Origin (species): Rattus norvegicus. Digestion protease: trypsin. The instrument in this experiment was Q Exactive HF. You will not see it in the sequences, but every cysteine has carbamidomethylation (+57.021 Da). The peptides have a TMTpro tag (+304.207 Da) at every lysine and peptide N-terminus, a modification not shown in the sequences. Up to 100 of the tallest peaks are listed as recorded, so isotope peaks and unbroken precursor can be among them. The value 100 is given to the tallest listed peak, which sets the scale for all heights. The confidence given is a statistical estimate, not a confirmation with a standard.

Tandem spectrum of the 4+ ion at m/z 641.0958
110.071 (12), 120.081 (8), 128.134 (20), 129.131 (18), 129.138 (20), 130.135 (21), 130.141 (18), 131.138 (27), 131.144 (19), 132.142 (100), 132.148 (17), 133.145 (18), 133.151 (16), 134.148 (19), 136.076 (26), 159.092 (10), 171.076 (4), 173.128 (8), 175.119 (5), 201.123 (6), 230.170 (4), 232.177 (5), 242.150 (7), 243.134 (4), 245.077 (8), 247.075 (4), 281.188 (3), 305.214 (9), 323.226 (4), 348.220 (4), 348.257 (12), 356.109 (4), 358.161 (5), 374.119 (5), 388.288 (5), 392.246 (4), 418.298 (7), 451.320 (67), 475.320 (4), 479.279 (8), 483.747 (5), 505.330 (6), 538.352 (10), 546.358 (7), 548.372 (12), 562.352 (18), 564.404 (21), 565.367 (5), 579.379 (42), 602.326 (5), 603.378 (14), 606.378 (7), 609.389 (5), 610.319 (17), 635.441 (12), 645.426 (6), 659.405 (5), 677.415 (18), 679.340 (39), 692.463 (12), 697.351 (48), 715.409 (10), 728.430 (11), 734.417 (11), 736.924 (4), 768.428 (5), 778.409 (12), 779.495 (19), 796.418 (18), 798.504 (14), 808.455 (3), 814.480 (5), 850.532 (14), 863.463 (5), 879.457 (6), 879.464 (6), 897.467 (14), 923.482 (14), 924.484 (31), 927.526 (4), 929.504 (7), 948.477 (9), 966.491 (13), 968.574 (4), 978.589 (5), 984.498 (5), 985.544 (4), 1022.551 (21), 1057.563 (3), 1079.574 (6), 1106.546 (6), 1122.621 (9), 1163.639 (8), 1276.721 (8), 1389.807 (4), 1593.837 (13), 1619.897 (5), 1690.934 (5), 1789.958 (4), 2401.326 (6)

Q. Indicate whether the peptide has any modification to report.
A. None.

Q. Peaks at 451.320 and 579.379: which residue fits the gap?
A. The difference is 128.059, which corresponds to glutamine (Q), residue mass 128.059.

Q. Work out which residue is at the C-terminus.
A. Lysine, K.

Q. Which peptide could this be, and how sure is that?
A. SSMSVTSLEDELQASIQK (almost certain, 99%)

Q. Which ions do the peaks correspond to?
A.
128.13	tag reporter
129.13	tag reporter
129.14	tag reporter
130.14	tag reporter
130.14	tag reporter
131.14	tag reporter
131.14	tag reporter
132.14	tag reporter
132.15	tag reporter
133.15	tag reporter
133.15	tag reporter
134.15	tag reporter
173.13	int(VT-CO)
201.12	int(VT)
242.15	int(LQ)
243.13	int(LE)
245.08	int(ED)
305.21	cleaved tag
356.11	int(EDE-H2O)
358.16	int(LED)
374.12	int(EDE)
392.25	b1
451.32	y1
479.28	b2
562.35	y2-NH3
579.38	y2
610.32	b3
679.34	b4-H2O
692.46	y3
697.35	b4
768.43	a5
778.41	b5-H2O
779.50	y4
796.42	b5
850.53	y5
879.46	b6-H2O
897.47	b6
966.49	b7-H2O
978.59	y6
984.50	b7
1079.57	b8-H2O

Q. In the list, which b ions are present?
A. b1, b2, b3, b4, b5, b6 and b7.

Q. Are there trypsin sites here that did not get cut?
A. Missed sites: 0.